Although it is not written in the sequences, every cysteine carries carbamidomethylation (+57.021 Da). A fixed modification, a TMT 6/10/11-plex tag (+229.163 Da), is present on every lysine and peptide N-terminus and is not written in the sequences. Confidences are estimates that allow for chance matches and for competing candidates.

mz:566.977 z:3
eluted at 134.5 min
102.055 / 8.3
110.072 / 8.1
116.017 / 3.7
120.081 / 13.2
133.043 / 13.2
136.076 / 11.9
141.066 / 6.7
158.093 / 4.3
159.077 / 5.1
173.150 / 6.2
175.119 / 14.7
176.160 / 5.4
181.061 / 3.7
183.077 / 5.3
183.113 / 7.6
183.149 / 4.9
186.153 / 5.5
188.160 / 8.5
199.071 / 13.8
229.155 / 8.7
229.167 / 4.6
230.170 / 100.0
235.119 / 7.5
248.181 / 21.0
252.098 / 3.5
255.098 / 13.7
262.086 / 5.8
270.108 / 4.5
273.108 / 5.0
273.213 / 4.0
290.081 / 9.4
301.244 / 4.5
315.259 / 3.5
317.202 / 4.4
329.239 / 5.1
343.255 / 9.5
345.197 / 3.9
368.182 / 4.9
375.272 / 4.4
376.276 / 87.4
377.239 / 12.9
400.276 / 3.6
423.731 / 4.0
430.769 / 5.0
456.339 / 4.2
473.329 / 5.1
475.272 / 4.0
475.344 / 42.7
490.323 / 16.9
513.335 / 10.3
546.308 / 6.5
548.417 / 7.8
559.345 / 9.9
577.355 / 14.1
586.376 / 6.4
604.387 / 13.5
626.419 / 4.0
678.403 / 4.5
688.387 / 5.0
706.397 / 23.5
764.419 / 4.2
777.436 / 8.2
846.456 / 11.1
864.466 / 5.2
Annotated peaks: 376.276 = y1 +K, 475.344 = y2 +V, 604.387 = y3 +E, 764.419 = y4 +C, 377.239 = b1 +F, 490.323 = b2 +L, 577.355 = b3 +S, 706.397 = b4 +E, 777.436 = b5 +A, 864.466 = b6 +S, 586.376 = y3-18, 559.345 = b3-18, 688.387 = b4-18, 846.456 = b6-18, 678.403 = a4, 102.055 = Imm-E, 120.081 = Imm-F, 133.043 = Imm-C(cam), 230.170 = whole tag
Plausible peptides:
1. FLSEASACEVK | 99%
Calculated mass: 1697.9064 Da; Matched intensity: 57%; Bonds covered: 10 of 10; Neutral mass: 1697.909 Da; Residues the ladder does not order: none

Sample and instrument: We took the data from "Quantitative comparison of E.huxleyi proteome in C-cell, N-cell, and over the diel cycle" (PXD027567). Organism of origin: Emiliania huxleyi. The protein sample was treated with trypsin for digestion. Instrument used: Q Exactive HF. Fragmentation used: HCD.